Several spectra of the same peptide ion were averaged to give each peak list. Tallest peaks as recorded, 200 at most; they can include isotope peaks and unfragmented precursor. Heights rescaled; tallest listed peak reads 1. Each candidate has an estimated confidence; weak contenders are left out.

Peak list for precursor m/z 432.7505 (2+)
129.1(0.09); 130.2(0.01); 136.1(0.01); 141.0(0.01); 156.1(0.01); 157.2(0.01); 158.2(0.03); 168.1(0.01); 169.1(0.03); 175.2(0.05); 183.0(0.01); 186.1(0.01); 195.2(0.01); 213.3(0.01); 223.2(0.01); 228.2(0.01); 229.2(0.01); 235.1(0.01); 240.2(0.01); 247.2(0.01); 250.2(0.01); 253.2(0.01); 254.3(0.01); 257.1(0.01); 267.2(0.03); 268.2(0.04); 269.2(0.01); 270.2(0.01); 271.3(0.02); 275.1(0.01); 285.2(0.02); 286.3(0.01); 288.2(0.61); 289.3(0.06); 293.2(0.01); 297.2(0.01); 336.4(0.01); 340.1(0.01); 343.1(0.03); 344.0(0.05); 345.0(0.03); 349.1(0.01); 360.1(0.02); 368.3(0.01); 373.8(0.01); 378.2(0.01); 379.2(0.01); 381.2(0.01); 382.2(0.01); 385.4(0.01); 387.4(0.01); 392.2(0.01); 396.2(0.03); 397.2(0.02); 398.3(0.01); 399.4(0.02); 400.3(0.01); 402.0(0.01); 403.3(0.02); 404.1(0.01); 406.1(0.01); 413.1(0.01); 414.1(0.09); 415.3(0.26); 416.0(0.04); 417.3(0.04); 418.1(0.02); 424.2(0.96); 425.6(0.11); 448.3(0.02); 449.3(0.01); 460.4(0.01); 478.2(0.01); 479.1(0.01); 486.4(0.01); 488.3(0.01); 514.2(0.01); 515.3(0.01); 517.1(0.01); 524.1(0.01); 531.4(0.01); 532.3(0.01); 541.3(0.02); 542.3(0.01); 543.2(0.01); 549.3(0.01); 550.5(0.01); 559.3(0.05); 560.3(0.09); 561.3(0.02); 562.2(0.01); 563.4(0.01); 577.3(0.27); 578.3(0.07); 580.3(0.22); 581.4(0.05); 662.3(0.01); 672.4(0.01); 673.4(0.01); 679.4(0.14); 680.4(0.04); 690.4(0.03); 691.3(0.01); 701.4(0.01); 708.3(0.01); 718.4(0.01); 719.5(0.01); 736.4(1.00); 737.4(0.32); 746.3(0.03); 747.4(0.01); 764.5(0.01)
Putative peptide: KGVYELR - high, 99%
PTMs: none
Molecular formula: C39H65N11O11
Theoretical neutral mass: 863.4865 Da
Species: Schizosaccharomyces pombe
Order not fixed by the main ion series: none
Marked peaks: b2-NH3 = 169.1, y1 = 175.2, b3-H2O = 267.2, b3-NH3 = 268.2, y2 = 288.2, y3 = 417.3, b5-H2O = 559.3, b5-NH3 = 560.3, b5-NH3 isotope = 561.3, b5 = 577.3, b5 isotope = 578.3, y4 = 580.3, y4 isotope = 581.4, y5 = 679.4, y5 isotope = 680.4, b6 = 690.4, b6 isotope = 691.3, y6 = 736.4, y6 isotope = 737.4

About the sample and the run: Source organism: Schizosaccharomyces pombe. Dissociation method: CID. Low-resolution MS/MS; allow 0.5 m/z on fragment masses.